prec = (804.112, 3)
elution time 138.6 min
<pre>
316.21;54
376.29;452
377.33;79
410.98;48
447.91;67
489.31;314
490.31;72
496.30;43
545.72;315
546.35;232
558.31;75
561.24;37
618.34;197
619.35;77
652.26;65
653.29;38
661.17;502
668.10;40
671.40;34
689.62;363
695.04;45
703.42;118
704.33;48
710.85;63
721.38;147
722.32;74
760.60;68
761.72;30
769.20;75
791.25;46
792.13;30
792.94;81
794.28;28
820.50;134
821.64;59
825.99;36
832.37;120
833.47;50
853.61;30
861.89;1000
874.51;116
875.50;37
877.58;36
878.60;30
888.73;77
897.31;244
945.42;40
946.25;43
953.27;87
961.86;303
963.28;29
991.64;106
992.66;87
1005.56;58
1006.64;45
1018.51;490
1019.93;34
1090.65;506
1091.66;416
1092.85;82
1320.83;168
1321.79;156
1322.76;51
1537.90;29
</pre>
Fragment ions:
a1 316.21
y1 376.29
y1 13C 377.33
y2 489.31
y2 13C 490.31
b3 558.31
y3 618.34
y3 13C 619.35
y10++ 661.17
b10++ 668.10
y4-H2O 671.40
y4 689.62
b11++ or b4-H2O 703.42
b4 721.38
b4 13C 722.32
b12++ 769.20
b5 820.50
b5 13C 821.64
b13++ 825.99
b14++ 861.89
y6 874.51
y6 13C 875.50
b6 877.58
b15++ 897.31
b16++ 961.86
b7 991.64
y7 1005.56
y7 13C 1006.64
b17++ 1018.51
b8 1090.65
b8 13C 1091.66
y10 1320.83
y10 13C 1321.79
Candidate sequences:
1) [TMT6plex]-NTLYVGNVPFAMNAAELK[TMT6plex] - 0.99
Modifications: a TMT 6/10/11-plex tag on the N-terminus and a TMT 6/10/11-plex tag on K18 | Chemical formula: C104[13C]8H178N24[15N]2O30S | Monoisotopic mass: 2409.3132 Da | Matched intensity: 76% | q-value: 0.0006 | Source protein: RRM domain-containing protein (PAPYR_634, A0ABQ8UU42) | Residues: 209-226 | Taxon: Paratrimastix pyriformis | Precursor neutral mass: 2409.314 Da

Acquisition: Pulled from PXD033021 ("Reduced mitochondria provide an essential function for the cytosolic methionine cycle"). This one is from Paratrimastix pyriformis. Recorded for this sample: material: cells; tmt channels: differential centrifugation subcellular fractions (LOPIT). The proteins were cleaved with trypsin. Peptides were fragmented with CID and the spectra were recorded on Orbitrap Fusion. Low-resolution MS/MS; allow 0.5 m/z on fragment masses.